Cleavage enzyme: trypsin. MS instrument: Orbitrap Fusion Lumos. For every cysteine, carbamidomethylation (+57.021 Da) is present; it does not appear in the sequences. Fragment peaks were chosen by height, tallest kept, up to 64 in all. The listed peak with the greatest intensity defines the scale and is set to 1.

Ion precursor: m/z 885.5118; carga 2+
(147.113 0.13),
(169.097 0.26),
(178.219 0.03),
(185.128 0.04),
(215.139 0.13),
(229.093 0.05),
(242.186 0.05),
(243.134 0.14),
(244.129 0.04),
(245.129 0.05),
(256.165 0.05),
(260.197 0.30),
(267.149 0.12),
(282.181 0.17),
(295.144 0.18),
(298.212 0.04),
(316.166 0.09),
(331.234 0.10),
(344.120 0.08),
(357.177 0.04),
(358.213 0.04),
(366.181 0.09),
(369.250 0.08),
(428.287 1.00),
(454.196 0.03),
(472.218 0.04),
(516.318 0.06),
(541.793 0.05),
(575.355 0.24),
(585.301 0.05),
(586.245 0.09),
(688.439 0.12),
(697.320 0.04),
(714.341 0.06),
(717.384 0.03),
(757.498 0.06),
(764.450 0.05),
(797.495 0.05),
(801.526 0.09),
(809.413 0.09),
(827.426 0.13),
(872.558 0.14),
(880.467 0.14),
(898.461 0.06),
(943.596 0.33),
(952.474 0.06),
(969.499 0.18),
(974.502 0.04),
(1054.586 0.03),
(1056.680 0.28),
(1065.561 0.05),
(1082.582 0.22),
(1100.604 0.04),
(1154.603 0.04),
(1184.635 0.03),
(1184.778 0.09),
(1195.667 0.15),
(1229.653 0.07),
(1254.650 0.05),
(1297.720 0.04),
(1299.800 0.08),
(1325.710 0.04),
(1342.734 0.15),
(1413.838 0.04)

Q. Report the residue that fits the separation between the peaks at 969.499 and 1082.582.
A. The difference is 113.083, which corresponds to leucine or isoleucine (L/I), residue mass 113.084.

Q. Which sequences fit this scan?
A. {"IENNDKLAALLFPALK": "firm"}

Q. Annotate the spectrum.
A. 147.113 -> y1; 169.097 -> int PA; 185.128 -> int LA; 215.139 -> a2; 229.093 -> int NN; 242.186 -> y2-H2O; 243.134 -> b2; 244.129 -> int DK; 245.129 -> int FP; 256.165 -> int LAA; 260.197 -> y2; 282.181 -> int PAL; 298.212 -> int ALL; 316.166 -> int FPA; 331.234 -> y3; 344.120 -> int NND; 357.177 -> b3; 358.213 -> int LFP; 369.250 -> int LAAL; 428.287 -> y4; 454.196 -> b4-NH3; 472.218 -> int NNDK; 541.793 -> b10++; 575.355 -> y5; 586.245 -> b5; 688.439 -> y6; 697.320 -> b6-NH3; 714.341 -> b6; 764.450 -> y14++; 801.526 -> y7; 809.413 -> b7-H2O; 827.426 -> b7; 872.558 -> y8; 898.461 -> b8; 943.596 -> y9; 952.474 -> b9-NH3; 969.499 -> b9; 1054.586 -> a10; 1056.680 -> y10; 1065.561 -> b10-NH3; 1082.582 -> b10; 1184.778 -> y11; 1195.667 -> b11; 1299.800 -> y12; 1325.710 -> b12-NH3; 1342.734 -> b12; 1413.838 -> y13

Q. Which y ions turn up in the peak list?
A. y1, y2, y3, y4, y5, y6, y7, y8, y9, y10, y11, y12, y13 and y14.